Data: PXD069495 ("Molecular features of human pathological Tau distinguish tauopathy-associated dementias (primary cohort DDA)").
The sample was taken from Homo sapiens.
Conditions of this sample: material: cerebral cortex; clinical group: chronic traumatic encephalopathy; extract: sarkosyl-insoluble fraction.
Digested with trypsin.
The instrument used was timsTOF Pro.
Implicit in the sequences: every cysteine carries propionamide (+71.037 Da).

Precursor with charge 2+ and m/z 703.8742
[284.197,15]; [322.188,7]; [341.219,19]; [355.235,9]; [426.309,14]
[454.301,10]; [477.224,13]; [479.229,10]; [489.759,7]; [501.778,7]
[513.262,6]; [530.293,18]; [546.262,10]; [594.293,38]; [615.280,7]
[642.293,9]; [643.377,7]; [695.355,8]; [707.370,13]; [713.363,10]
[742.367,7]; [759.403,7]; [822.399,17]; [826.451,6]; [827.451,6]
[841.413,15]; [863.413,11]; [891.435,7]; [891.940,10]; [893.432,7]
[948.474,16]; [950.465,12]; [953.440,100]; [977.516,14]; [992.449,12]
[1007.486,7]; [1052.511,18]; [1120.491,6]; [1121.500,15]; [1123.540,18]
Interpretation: IGIAVPDVYSACK
Reliability: probable
Modifications: only the fixed ones
Molecular formula: C63H103N15O19S
Intensity explained: 44%
Protein match: Lactoylglutathione lyase (GLO1, Q04760)
Position in protein: 128-140
Taxon: Homo sapiens
Specificity: one end was not made by the enzyme
Peak assignments: b3+ at 284.197 | int GIAV at 341.219 | b4+ at 355.235 | a5+ at 426.309 | b5+ at 454.301 | y8++ at 477.224 | y4+ at 479.229 | y5+ at 642.293 | parent-NH3++ at 695.355 | y8+ at 953.440 | y9+ at 1052.511 | y10+ at 1123.540